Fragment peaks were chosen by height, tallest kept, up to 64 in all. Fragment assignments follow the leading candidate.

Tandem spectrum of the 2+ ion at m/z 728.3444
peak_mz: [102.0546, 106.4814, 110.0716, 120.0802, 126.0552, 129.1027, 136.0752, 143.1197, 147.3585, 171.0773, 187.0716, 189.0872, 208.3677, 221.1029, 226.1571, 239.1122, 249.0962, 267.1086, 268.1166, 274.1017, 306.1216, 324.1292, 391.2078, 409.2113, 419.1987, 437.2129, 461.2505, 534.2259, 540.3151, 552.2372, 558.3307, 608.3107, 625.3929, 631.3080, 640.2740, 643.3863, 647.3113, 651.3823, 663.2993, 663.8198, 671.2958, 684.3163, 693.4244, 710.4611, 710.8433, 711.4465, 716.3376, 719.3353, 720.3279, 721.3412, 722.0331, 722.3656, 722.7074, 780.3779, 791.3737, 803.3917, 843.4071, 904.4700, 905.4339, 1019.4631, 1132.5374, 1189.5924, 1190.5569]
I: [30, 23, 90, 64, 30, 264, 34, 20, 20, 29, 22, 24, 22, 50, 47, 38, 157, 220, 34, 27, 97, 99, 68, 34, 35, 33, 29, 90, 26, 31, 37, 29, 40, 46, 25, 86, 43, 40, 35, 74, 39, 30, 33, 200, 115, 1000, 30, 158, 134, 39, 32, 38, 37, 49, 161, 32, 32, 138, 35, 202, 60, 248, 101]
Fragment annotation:
m/z 102.0546: a1
m/z 110.0716: immonium H
m/z 239.1122: a2
m/z 249.0962: b2-H2O
m/z 267.1086: b2
m/z 268.1166: b2 13C
m/z 306.1216: b3-H2O
m/z 324.1292: b3
m/z 409.2113: a4
m/z 419.1987: b4-H2O
m/z 437.2129: b4
m/z 461.2505: y5
m/z 534.2259: b5-H2O
m/z 552.2372: b5
m/z 631.3080: b13-H2O²⁺
m/z 647.3113: b6-H2O
m/z 663.2993: y7
m/z 663.8198: y14²⁺
m/z 719.3353: parent-H2O²⁺
m/z 720.3279: y8
m/z 721.3412: y8 13C
m/z 791.3737: y9
m/z 904.4700: y10
m/z 1019.4631: y11
m/z 1132.5374: y12
m/z 1189.5924: y13
m/z 1190.5569: b12-H2O
Top candidate: EHGIDLAGSDRGASA, probability 99%
Modified residues: none; Theoretical neutral mass: 1454.6750 Da; Precursor error: -0.5 ppm; Cleavages seen: 9 of 14; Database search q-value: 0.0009; Protein: Tubulin beta-1 chain (TUBB1, Q9H4B7); Organism: Homo sapiens; Precursor neutral mass: 1454.674 Da

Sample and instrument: Organism of origin: Homo sapiens. The sample: material: blood serum; clinical group: healthy; extract: endogenous peptides (below 10 kDa ultrafiltrate, C18 desalted). Measurement was carried out with no protease digestion. What were the spectra measured on? Q Exactive HF.